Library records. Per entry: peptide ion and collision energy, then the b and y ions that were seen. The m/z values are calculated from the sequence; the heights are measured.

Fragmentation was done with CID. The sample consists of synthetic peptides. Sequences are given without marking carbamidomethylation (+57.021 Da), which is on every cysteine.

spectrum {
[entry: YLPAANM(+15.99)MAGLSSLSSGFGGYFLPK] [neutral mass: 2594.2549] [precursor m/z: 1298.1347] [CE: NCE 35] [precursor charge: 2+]
| Peak m/z | norm. int. | assignment |
| :--- | :--- | :--- |
| 374.207 | 0.01 | b3 |
| 445.245 | 0.01 | b4 |
| 504.318 | 0.03 | y4 |
| 516.282 | 0.02 | b5 |
| 630.325 | 0.01 | b6 |
| 667.381 | 0.01 | y5 |
| 680.351 | 0.01 | y13²⁺ |
| 724.403 | 0.03 | y6 |
| 777.360 | 0.02 | b7 |
| 780.409 | 0.01 | y15²⁺ |
| 781.424 | 0.09 | y7 |
| 844.438 | 0.01 | y17²⁺ |
| 908.400 | 0.02 | b8 |
| 928.493 | 0.03 | y8 |
| 979.438 | 0.04 | b9 |
| 983.476 | 0.01 | y19²⁺ |
| 985.514 | 0.07 | y9 |
| 1036.459 | 0.02 | b10 |
| 1040.498 | 0.01 | y20²⁺ |
| 1072.546 | 0.13 | y10 |
| 1076.016 | 0.01 | y21²⁺ |
| 1111.535 | 0.01 | y22²⁺ |
| 1149.543 | 0.09 | b11 |
| 1159.578 | 1.00 | y11 |
| 1160.061 | 1.00 | y23²⁺ |
| 1216.603 | 0.02 | y24²⁺ |
| 1236.575 | 0.06 | b12 |
| 1272.662 | 0.09 | y12 |
| 1323.607 | 0.02 | b13 |
| 1359.694 | 0.17 | y13 |
| 1436.691 | 0.04 | b14 |
| 1446.726 | 0.27 | y14 |
| 1523.723 | 0.05 | b15 |
| 1559.810 | 0.05 | y15 |
| 1610.755 | 0.01 | b16 |
| 1616.832 | 0.19 | y16 |
| 1667.777 | 0.01 | b17 |
| 1687.869 | 0.12 | y17 |
| 1814.845 | 0.04 | b18 |
| 1818.909 | 0.01 | y18 |
| 1871.867 | 0.01 | b19 |
| 1928.888 | 0.01 | b20 |
| 1965.945 | 0.04 | y19 |
}

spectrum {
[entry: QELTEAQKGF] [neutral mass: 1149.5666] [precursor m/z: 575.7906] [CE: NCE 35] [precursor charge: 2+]
| Peak m/z | norm. int. | assignment |
| :--- | :--- | :--- |
| 166.086 | 0.09 | y1 |
| 223.108 | 0.24 | y2 |
| 258.108 | 0.19 | b2 |
| 275.653 | 0.01 | y5²⁺ |
| 340.174 | 0.01 | y6²⁺ |
| 351.203 | 0.61 | y3 |
| 371.193 | 0.20 | b3 |
| 390.698 | 0.14 | y7²⁺ |
| 447.240 | 0.20 | y8²⁺ |
| 464.740 | 0.07 | b8²⁺ |
| 472.240 | 0.08 | b4 |
| 479.261 | 0.50 | y4 |
| 493.251 | 0.60 | b9²⁺ |
| 511.761 | 0.03 | y9²⁺ |
| 550.298 | 1.00 | y5 |
| 601.283 | 0.07 | b5 |
| 672.320 | 0.05 | b6 |
| 679.341 | 0.68 | y6 |
| 780.389 | 0.67 | y7 |
| 800.378 | 0.16 | b7 |
| 893.473 | 0.36 | y8 |
| 928.473 | 0.07 | b8 |
| 985.495 | 0.09 | b9 |
| 1022.515 | 0.02 | y9 |
}

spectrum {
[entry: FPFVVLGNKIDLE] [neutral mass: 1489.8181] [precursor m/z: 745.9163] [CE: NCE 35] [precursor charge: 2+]
| Peak m/z | norm. int. | assignment |
| :--- | :--- | :--- |
| 245.128 | 0.11 | b2 |
| 261.145 | 0.10 | y2 |
| 376.171 | 0.05 | y3 |
| 392.197 | 0.11 | b3 |
| 489.255 | 0.04 | y4 |
| 491.265 | 0.29 | b4 |
| 501.792 | 0.01 | b9²⁺ |
| 550.322 | 0.02 | y10²⁺ |
| 558.334 | 0.04 | b10²⁺ |
| 590.334 | 0.48 | b5 |
| 615.848 | 0.49 | b11²⁺ |
| 617.350 | 0.10 | y5 |
| 672.382 | 0.50 | y12²⁺ |
| 672.390 | 0.50 | b12²⁺ |
| 703.418 | 0.75 | b6 |
| 731.393 | 0.13 | y6 |
| 760.439 | 0.07 | b7 |
| 788.415 | 1.00 | y7 |
| 874.482 | 0.08 | b8 |
| 901.499 | 0.71 | y8 |
| 1000.567 | 0.60 | y9 |
| 1002.577 | 0.16 | b9 |
| 1099.636 | 0.19 | y10 |
| 1115.661 | 0.39 | b10 |
| 1230.688 | 0.37 | b11 |
| 1246.704 | 0.13 | y11 |
| 1343.757 | 0.13 | y12 |
| 1343.772 | 0.13 | b12 |
}

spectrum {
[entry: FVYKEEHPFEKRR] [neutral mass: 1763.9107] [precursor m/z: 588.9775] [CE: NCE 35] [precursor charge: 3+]
| Peak m/z | norm. int. | assignment |
| :--- | :--- | :--- |
| 175.119 | 0.02 | y1 |
| 230.161 | 0.01 | y3²⁺ |
| 247.144 | 0.04 | b2 |
| 294.682 | 0.01 | y4²⁺ |
| 331.220 | 0.01 | y2 |
| 334.176 | 0.01 | b5²⁺ |
| 368.217 | 0.01 | y5²⁺ |
| 398.697 | 0.01 | b6²⁺ |
| 410.207 | 0.01 | b3 |
| 416.743 | 0.10 | y6²⁺ |
| 459.315 | 0.02 | y3 |
| 467.227 | 0.01 | b7²⁺ |
| 485.272 | 0.15 | y7²⁺ |
| 515.753 | 0.01 | b8²⁺ |
| 538.302 | 0.02 | b4 |
| 549.794 | 0.10 | y8²⁺ |
| 589.287 | 0.01 | b9²⁺ |
| 614.315 | 0.16 | y9²⁺ |
| 653.809 | 0.01 | b10²⁺ |
| 667.345 | 0.02 | b5 |
| 678.363 | 0.15 | y10²⁺ |
| 717.856 | 0.01 | b11²⁺ |
| 735.426 | 0.01 | y5 |
| 759.894 | 1.00 | y11²⁺ |
| 795.907 | 0.10 | b12²⁺ |
| 796.388 | 0.10 | b6 |
| 809.428 | 0.04 | y12²⁺ |
| 832.479 | 0.01 | y6 |
| 933.446 | 0.04 | b7 |
| 969.538 | 0.01 | y7 |
| 1030.499 | 0.01 | b8 |
| 1098.580 | 0.01 | y8 |
| 1306.610 | 0.01 | b10 |
| 1434.705 | 0.01 | b11 |
}

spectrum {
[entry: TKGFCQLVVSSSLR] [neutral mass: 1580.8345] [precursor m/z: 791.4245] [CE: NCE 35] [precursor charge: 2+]
| Peak m/z | norm. int. | assignment |
| :--- | :--- | :--- |
| 230.150 | 0.06 | b2 |
| 287.171 | 0.02 | b3 |
| 288.203 | 0.02 | y2 |
| 374.222 | 0.04 | y7²⁺ |
| 375.235 | 0.08 | y3 |
| 418.210 | 0.03 | b7²⁺ |
| 430.764 | 0.01 | y8²⁺ |
| 434.240 | 0.10 | b4 |
| 462.267 | 0.17 | y4 |
| 467.744 | 0.05 | b8²⁺ |
| 494.793 | 0.10 | y9²⁺ |
| 517.279 | 0.04 | b9²⁺ |
| 549.299 | 0.65 | y5 |
| 594.270 | 0.09 | b5 |
| 604.311 | 0.06 | b11²⁺ |
| 648.342 | 0.67 | y11²⁺ |
| 648.367 | 0.67 | y6 |
| 704.369 | 0.12 | b13²⁺ |
| 722.329 | 0.14 | b6 |
| 740.901 | 0.24 | y13²⁺ |
| 747.436 | 0.70 | y7 |
| 835.413 | 0.18 | b7 |
| 860.520 | 0.33 | y8 |
| 934.482 | 0.29 | b8 |
| 988.579 | 0.49 | y9 |
| 1033.550 | 0.39 | b9 |
| 1120.582 | 0.04 | b10 |
| 1148.609 | 0.61 | y10 |
| 1207.614 | 0.07 | b11 |
| 1294.646 | 0.02 | b12 |
| 1295.678 | 0.23 | y11 |
| 1352.699 | 1.00 | y12 |
| 1407.730 | 0.08 | b13 |
}

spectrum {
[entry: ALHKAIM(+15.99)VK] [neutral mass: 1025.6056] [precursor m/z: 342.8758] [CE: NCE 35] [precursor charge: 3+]
| Peak m/z | norm. int. | assignment |
| :--- | :--- | :--- |
| 147.113 | 0.03 | y1 |
| 185.128 | 0.11 | b2 |
| 197.112 | 0.01 | y3²⁺ |
| 225.645 | 0.02 | b4²⁺ |
| 246.181 | 0.02 | y2 |
| 261.163 | 0.02 | b5²⁺ |
| 289.173 | 0.02 | y5²⁺ |
| 317.705 | 0.03 | b6²⁺ |
| 353.220 | 0.05 | y6²⁺ |
| 391.223 | 0.08 | b7²⁺ |
| 393.217 | 0.06 | y3 |
| 421.749 | 1.00 | y7²⁺ |
| 440.757 | 0.14 | b8²⁺ |
| 478.292 | 0.15 | y8²⁺ |
| 506.301 | 0.03 | y4 |
| 521.319 | 0.01 | b5 |
| 577.338 | 0.06 | y5 |
| 634.404 | 0.01 | b6 |
| 705.433 | 0.02 | y6 |
}

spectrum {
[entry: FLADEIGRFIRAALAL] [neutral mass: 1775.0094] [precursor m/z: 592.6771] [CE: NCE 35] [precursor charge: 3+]
| Peak m/z | norm. int. | assignment |
| :--- | :--- | :--- |
| 203.139 | 0.03 | y2 |
| 261.160 | 0.08 | b2 |
| 316.223 | 0.01 | y3 |
| 332.197 | 0.01 | b3 |
| 364.245 | 0.01 | y7²⁺ |
| 387.260 | 0.01 | y4 |
| 437.779 | 0.01 | y8²⁺ |
| 447.224 | 0.02 | b4 |
| 451.740 | 0.01 | b8²⁺ |
| 458.297 | 0.01 | y5 |
| 525.274 | 0.03 | b9²⁺ |
| 544.340 | 0.03 | y10²⁺ |
| 576.266 | 0.03 | b5 |
| 581.816 | 0.01 | b10²⁺ |
| 600.882 | 0.02 | y11²⁺ |
| 614.398 | 0.01 | y6 |
| 665.404 | 0.01 | y12²⁺ |
| 689.350 | 0.01 | b6 |
| 695.385 | 0.01 | b12²⁺ |
| 722.917 | 0.13 | y13²⁺ |
| 727.482 | 0.01 | y7 |
| 730.904 | 0.10 | b13²⁺ |
| 758.436 | 0.99 | y14²⁺ |
| 787.446 | 0.37 | b14²⁺ |
| 814.978 | 0.06 | y15²⁺ |
| 822.965 | 1.00 | b15²⁺ |
| 874.551 | 0.06 | y8 |
| 902.473 | 0.01 | b8 |
| 1049.542 | 0.01 | b9 |
| 1087.673 | 0.01 | y10 |
}

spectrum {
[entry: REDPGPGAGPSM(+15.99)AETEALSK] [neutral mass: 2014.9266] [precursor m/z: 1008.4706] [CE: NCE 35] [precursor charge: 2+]
| Peak m/z | norm. int. | assignment |
| :--- | :--- | :--- |
| 286.151 | 0.01 | b2 |
| 347.229 | 0.02 | y3 |
| 401.178 | 0.98 | b3 |
| 418.266 | 0.05 | y4 |
| 498.231 | 0.01 | b4 |
| 547.309 | 0.01 | y5 |
| 555.252 | 0.04 | b5 |
| 584.756 | 0.01 | b12²⁺ |
| 590.282 | 0.01 | y11²⁺ |
| 648.356 | 0.08 | y6 |
| 652.305 | 0.01 | b6 |
| 654.311 | 0.01 | y13²⁺ |
| 682.822 | 0.01 | y14²⁺ |
| 684.796 | 0.01 | b14²⁺ |
| 709.326 | 0.02 | b7 |
| 731.348 | 0.01 | y15²⁺ |
| 735.320 | 0.02 | b15²⁺ |
| 759.859 | 0.02 | y16²⁺ |
| 777.399 | 0.03 | y7 |
| 780.363 | 0.10 | b8 |
| 799.841 | 0.04 | b16²⁺ |
| 808.385 | 0.01 | y17²⁺ |
| 835.360 | 0.15 | b17²⁺ |
| 837.385 | 0.05 | b9 |
| 848.436 | 0.03 | y8 |
| 891.902 | 0.13 | b18²⁺ |
| 934.438 | 0.02 | b10 |
| 935.418 | 0.10 | b19²⁺ |
| 995.471 | 0.01 | y9 |
| 1021.470 | 0.02 | b11 |
| 1082.503 | 0.01 | y10 |
| 1168.505 | 0.03 | b12 |
| 1179.556 | 0.03 | y11 |
| 1236.578 | 0.05 | y12 |
| 1239.542 | 0.03 | b13 |
| 1307.615 | 0.01 | y13 |
| 1364.636 | 0.01 | y14 |
| 1368.585 | 0.08 | b14 |
| 1461.689 | 0.03 | y15 |
| 1469.633 | 0.02 | b15 |
| 1518.710 | 0.01 | y16 |
| 1598.675 | 0.10 | b16 |
| 1615.763 | 1.00 | y17 |
| 1669.712 | 0.04 | b17 |
| 1730.790 | 0.02 | y18 |
| 1782.796 | 0.05 | b18 |
| 1859.833 | 0.01 | y19 |
| 1869.828 | 0.01 | b19 |
}

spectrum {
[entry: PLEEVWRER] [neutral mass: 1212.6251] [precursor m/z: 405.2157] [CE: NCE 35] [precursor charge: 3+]
| Peak m/z | norm. int. | assignment |
| :--- | :--- | :--- |
| 152.584 | 0.01 | y2²⁺ |
| 175.119 | 0.08 | y1 |
| 211.144 | 0.16 | b2 |
| 230.635 | 0.01 | y3²⁺ |
| 304.162 | 0.02 | y2 |
| 340.187 | 0.04 | b3 |
| 455.743 | 0.01 | b7²⁺ |
| 460.263 | 0.01 | y3 |
| 469.229 | 0.06 | b4 |
| 502.251 | 1.00 | y7²⁺ |
| 520.264 | 0.06 | b8²⁺ |
| 558.793 | 0.81 | y8²⁺ |
| 568.298 | 0.03 | b5 |
| 646.342 | 0.01 | y4 |
| 745.410 | 0.01 | y5 |
| 754.377 | 0.01 | b6 |
| 874.453 | 0.01 | y6 |
| 910.478 | 0.01 | b7 |
| 1003.496 | 0.01 | y7 |
}

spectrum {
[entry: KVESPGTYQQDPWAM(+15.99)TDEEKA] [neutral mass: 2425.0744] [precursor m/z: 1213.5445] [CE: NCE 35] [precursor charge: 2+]
| Peak m/z | norm. int. | assignment |
| :--- | :--- | :--- |
| 347.193 | 0.01 | y3 |
| 357.213 | 0.01 | b3 |
| 444.245 | 0.03 | b4 |
| 476.235 | 0.03 | y4 |
| 541.298 | 0.01 | b5 |
| 591.262 | 0.02 | y5 |
| 597.261 | 0.01 | y10²⁺ |
| 598.320 | 0.01 | b6 |
| 617.291 | 0.01 | b11²⁺ |
| 692.310 | 0.05 | y6 |
| 699.367 | 0.02 | b7 |
| 794.376 | 0.01 | b14²⁺ |
| 839.345 | 0.05 | y7 |
| 862.430 | 0.07 | b8 |
| 864.365 | 0.01 | y14²⁺ |
| 867.893 | 0.01 | b15²⁺ |
| 910.382 | 0.07 | y8 |
| 914.888 | 0.01 | y15²⁺ |
| 918.417 | 0.01 | b16²⁺ |
| 943.399 | 0.01 | y16²⁺ |
| 990.489 | 0.06 | b9 |
| 991.925 | 0.11 | y17²⁺ |
| 1035.442 | 0.06 | y18²⁺ |
| 1040.452 | 0.03 | b18²⁺ |
| 1096.462 | 0.04 | y9 |
| 1099.963 | 0.01 | y19²⁺ |
| 1104.973 | 0.10 | b19²⁺ |
| 1118.548 | 0.10 | b10 |
| 1149.497 | 0.04 | y20²⁺ |
| 1169.021 | 0.03 | b20²⁺ |
| 1193.514 | 0.90 | y10 |
| 1233.575 | 1.00 | b11 |
| 1308.541 | 0.07 | y11 |
| 1330.627 | 0.01 | b12 |
| 1436.600 | 0.02 | y12 |
| 1516.707 | 0.09 | b13 |
| 1564.658 | 0.03 | y13 |
| 1587.744 | 0.10 | b14 |
| 1727.722 | 0.03 | y14 |
| 1734.779 | 0.04 | b15 |
| 1828.769 | 0.01 | y15 |
| 1835.827 | 0.01 | b16 |
| 1885.791 | 0.02 | y16 |
| 1950.854 | 0.05 | b17 |
| 1982.844 | 0.07 | y17 |
}

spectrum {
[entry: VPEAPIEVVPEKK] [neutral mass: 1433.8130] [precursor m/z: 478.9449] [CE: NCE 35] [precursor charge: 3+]
| Peak m/z | norm. int. | assignment |
| :--- | :--- | :--- |
| 147.113 | 0.01 | y1 |
| 197.128 | 0.04 | b2 |
| 251.155 | 0.05 | y4²⁺ |
| 275.208 | 0.16 | y2 |
| 300.689 | 0.03 | y5²⁺ |
| 326.171 | 0.02 | b3 |
| 350.224 | 0.06 | y6²⁺ |
| 397.208 | 0.01 | b4 |
| 404.250 | 0.01 | y3 |
| 414.745 | 0.03 | y7²⁺ |
| 471.287 | 0.01 | y8²⁺ |
| 494.261 | 0.02 | b5 |
| 501.303 | 0.47 | y4 |
| 519.813 | 0.06 | y9²⁺ |
| 555.332 | 0.08 | y10²⁺ |
| 600.372 | 0.09 | y5 |
| 607.345 | 0.05 | b6 |
| 619.853 | 0.50 | y11²⁺ |
| 668.380 | 1.00 | y12²⁺ |
| 699.440 | 0.04 | y6 |
| 736.388 | 0.19 | b7 |
| 828.483 | 0.02 | y7 |
| 835.456 | 0.22 | b8 |
| 934.524 | 0.12 | b9 |
| 1038.619 | 0.01 | y9 |
| 1109.656 | 0.01 | y10 |
| 1160.620 | 0.01 | b11 |
}

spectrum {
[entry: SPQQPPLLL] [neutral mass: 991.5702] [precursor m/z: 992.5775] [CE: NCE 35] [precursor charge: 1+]
| Peak m/z | norm. int. | assignment |
| :--- | :--- | :--- |
| 313.151 | 0.01 | b3 |
| 358.270 | 0.01 | y3 |
| 441.209 | 0.04 | b4 |
| 455.323 | 0.03 | y4 |
| 538.262 | 0.02 | b5 |
| 552.376 | 1.00 | y5 |
| 635.315 | 0.01 | b6 |
| 680.434 | 0.05 | y6 |
| 748.399 | 0.10 | b7 |
| 808.493 | 0.08 | y7 |
| 861.483 | 0.48 | b8 |
| 905.545 | 0.01 | y8 |
}

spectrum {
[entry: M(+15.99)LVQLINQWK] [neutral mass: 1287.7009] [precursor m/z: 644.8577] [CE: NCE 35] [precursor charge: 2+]
| Peak m/z | norm. int. | assignment |
| :--- | :--- | :--- |
| 261.127 | 0.24 | b2 |
| 333.192 | 0.15 | y2 |
| 360.195 | 0.56 | b3 |
| 401.235 | 0.05 | y6²⁺ |
| 461.251 | 0.11 | y3 |
| 465.264 | 0.03 | y7²⁺ |
| 488.254 | 0.16 | b4 |
| 514.798 | 0.09 | y8²⁺ |
| 571.340 | 0.06 | y9²⁺ |
| 575.294 | 0.64 | y4 |
| 601.338 | 0.35 | b5 |
| 688.378 | 0.41 | y5 |
| 714.422 | 0.38 | b6 |
| 801.462 | 0.37 | y6 |
| 828.465 | 0.14 | b7 |
| 929.520 | 1.00 | y7 |
| 956.523 | 0.16 | b8 |
| 1028.589 | 0.51 | y8 |
| 1141.673 | 0.09 | y9 |
| 1142.603 | 0.25 | b9 |
}

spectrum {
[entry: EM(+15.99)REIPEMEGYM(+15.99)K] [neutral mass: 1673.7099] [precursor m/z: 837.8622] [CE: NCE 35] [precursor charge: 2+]
| Peak m/z | norm. int. | assignment |
| :--- | :--- | :--- |
| 277.085 | 0.01 | b2 |
| 294.148 | 0.06 | y2 |
| 451.208 | 0.04 | b7²⁺ |
| 452.183 | 0.04 | y7²⁺ |
| 457.212 | 0.05 | y3 |
| 514.233 | 0.22 | y4 |
| 557.251 | 0.04 | y9²⁺ |
| 562.229 | 0.12 | b4 |
| 581.249 | 0.02 | b9²⁺ |
| 609.760 | 0.03 | b10²⁺ |
| 621.773 | 0.09 | y10²⁺ |
| 643.276 | 0.07 | y5 |
| 675.313 | 0.33 | b5 |
| 691.292 | 0.26 | b11²⁺ |
| 699.823 | 0.16 | y11²⁺ |
| 764.809 | 0.20 | b12²⁺ |
| 772.366 | 0.10 | b6 |
| 774.316 | 1.00 | y6 |
| 901.408 | 0.06 | b7 |
| 1000.411 | 0.40 | y8 |
| 1032.449 | 0.06 | b8 |
| 1113.495 | 0.02 | y9 |
| 1161.491 | 0.29 | b9 |
| 1218.513 | 0.01 | b10 |
| 1242.538 | 0.05 | y10 |
| 1381.576 | 0.09 | b11 |
| 1528.612 | 0.01 | b12 |
| 1545.675 | 0.04 | y12 |
}